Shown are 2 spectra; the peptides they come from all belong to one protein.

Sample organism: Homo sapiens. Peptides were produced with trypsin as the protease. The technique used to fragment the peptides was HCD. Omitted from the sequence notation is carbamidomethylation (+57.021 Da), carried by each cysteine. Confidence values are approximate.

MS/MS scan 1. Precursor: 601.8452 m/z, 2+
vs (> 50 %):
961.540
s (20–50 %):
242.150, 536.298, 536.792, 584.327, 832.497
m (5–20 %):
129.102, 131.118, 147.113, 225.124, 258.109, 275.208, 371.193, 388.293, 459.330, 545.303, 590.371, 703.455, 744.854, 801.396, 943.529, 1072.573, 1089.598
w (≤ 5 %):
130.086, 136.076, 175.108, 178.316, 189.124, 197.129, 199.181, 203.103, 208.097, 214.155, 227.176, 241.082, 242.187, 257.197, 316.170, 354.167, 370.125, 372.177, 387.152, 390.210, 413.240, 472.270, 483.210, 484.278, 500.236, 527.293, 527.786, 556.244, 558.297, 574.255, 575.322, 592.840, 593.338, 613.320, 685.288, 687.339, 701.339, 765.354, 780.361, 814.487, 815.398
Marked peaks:
y1	147.113
y2	275.208
y3	388.293
y4	459.330
y5	590.371
y6	703.455
y7	832.497
y8	961.540
y9	1089.598
y9^2	545.303
b2	242.150
b3	371.193
b4	500.236
b5	613.320
b7	815.398
y1-H2O	129.102
y1-NH3	130.086
y2-H2O	257.197
y7-H2O	814.487
y8-H2O	943.529
y8-H2O^2	472.270
y9-NH3	1072.573
y9-H2O^2	536.298
y9-NH3^2	536.792
b2-NH3	225.124
b3-NH3	354.167
b4-NH3	483.210
a2	214.155
parent-H2O^2	592.840
parent-NH3^2	593.338
internal LK	242.187
internal QE	258.109
internal LMA	316.170
internal EEL	372.177
internal QEE	387.152
Proposed peptide: LQEELMALKK
Match probability: 99%
Alternative assignments: n/a

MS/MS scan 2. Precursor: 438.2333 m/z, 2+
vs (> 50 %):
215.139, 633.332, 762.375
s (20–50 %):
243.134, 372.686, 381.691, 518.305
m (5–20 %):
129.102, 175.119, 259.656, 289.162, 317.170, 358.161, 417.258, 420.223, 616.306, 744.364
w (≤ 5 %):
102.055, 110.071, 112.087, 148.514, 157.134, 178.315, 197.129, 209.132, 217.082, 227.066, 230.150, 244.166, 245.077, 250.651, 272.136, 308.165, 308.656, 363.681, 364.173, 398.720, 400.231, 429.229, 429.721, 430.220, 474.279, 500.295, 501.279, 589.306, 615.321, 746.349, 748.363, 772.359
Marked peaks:
y1	175.119
y2	289.162
y3	417.258
y4	518.305
y4^2	259.656
y5	633.332
y5^2	317.170
y6	762.375
y6^2	381.691
b2	243.134
b3	358.161
y2-NH3	272.136
y3-NH3	400.231
y4-H2O	500.295
y4-NH3	501.279
y4-H2O^2	250.651
y5-H2O	615.321
y5-NH3	616.306
y5-H2O^2	308.165
y5-NH3^2	308.656
y6-H2O	744.364
y6-H2O^2	372.686
a2	215.139
parent-H2O^2	429.229
parent-NH3^2	429.721
internal DT	217.082
internal ED-H2O	227.066
internal TK	230.150
internal ED	245.077
Imm-E	102.055
Imm-R-NH3	112.087
Proposed peptide: LEDTKNR
Match probability: 99%
Alternative assignments: n/a

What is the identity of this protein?
Keratin, type I cytoskeletal 9 (KRT9, P35527).

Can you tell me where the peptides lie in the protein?
LQEELMALKK (281-290), LEDTKNR (398-404).

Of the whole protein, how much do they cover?
17 of 623 residues covered (3%).